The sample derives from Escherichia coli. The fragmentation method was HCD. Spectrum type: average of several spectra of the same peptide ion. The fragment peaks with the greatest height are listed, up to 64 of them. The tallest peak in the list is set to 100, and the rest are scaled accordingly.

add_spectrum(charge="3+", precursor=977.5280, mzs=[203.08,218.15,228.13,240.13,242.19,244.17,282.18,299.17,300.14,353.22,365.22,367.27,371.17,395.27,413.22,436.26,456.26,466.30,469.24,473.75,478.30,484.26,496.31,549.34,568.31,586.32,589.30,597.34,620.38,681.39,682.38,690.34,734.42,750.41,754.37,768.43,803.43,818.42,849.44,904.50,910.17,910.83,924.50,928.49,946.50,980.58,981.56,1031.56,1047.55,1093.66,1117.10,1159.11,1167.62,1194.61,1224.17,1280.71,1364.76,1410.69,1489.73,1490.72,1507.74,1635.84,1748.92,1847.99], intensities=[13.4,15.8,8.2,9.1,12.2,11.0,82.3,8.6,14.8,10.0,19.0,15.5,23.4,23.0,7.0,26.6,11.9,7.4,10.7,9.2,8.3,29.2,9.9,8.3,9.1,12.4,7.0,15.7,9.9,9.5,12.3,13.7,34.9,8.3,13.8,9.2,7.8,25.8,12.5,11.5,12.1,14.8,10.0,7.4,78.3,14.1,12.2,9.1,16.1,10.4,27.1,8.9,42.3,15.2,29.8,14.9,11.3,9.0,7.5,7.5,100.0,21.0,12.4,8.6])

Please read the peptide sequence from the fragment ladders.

A precursor at m/z 977.5280 with charge 3+ means a neutral mass of 2929.562 Da.

y fragments, read from the C-terminus, starting with one water and one proton (19.018):
y2 218.15: +199.13 = a gap (could be A + K, in either order)
y3 365.22: +147.07 = F
y4 436.26: +71.04 = A
y5 549.34: +113.08 = L/I
y6 620.38: +71.04 = A
y7 734.42: +114.04 = N
y8 849.44: +115.02 = a gap consistent with D
y9 946.50: +97.06 = P
y10 1047.55: +101.05 = T
y11 1194.61: +147.06 = F
y13 1410.69: +216.08 = a gap (could be C + L/I, or D + T, or E + S, in either order)
y14 1507.74: +97.05 = P
y15 1635.84: +128.10 = K
y16 1748.92: +113.08 = L/I
y17 1847.99: +99.07 = V
MH+ minus the last y ion: 1082.58 = residues left unassigned

b series, reading in from the N-terminus, initial value a proton (1.007):
b2 203.08: +202.07 = a gap (could be A + M, or C + V, or D + S, in either order)
b3 300.14: +97.06 = P
b4 371.17: +71.03 = A
b5 484.26: +113.09 = L/I
b6 597.34: +113.08 = L/I

Given the precursor mass, the b ion at 597.34 and the y ion at 1847.99 break bonds that are 486.25 apart: residues left unassigned

Partial sequence: <202.07>PALL<486.25>VLKP<216.08>FTP<115.02>NALAF<199.13>. Any L could be I.

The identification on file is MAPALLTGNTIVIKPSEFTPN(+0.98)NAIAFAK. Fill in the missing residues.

MA accounts for the 202.07 gap (calc. 202.078).
TGNTI accounts for the 486.25 gap (calc. 486.244).
SE accounts for the 216.08 gap (calc. 216.075).
N(+0.98) accounts for the 115.02 gap (calc. 115.027).
AK accounts for the 199.13 gap (calc. 199.132).
The whole peptide comes to 2929.562 Da, against 2929.562 measured.

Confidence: 0.95
Annotation:
218.15 y2
365.22 y3
436.26 y4
549.34 y5
620.38 y6
734.42 y7
849.44 y8
946.50 y9
473.75 y9^2+
1047.55 y10
1194.61 y11
1410.69 y13
1507.74 y14
754.37 y14^2+
1635.84 y15
818.42 y15^2+
1748.92 y16
1847.99 y17
924.50 y17^2+
1031.56 y19^2+
1117.10 y21^2+
1167.62 y22^2+
1224.17 y23^2+
1280.71 y24^2+
1364.76 y26^2+
910.17 y26^3+
203.08 b2
300.14 b3
371.17 b4
484.26 b5
597.34 b6
589.30 y11-NH3^2+
1489.73 y14-H2O
1490.72 y14-NH3
1159.11 y22-NH3^2+
456.26 a5
240.13 internal APA
242.19 internal IK
282.18 internal PAL
299.17 internal NAI
353.22 internal APAL
395.27 internal PALL
496.31 internal PALLT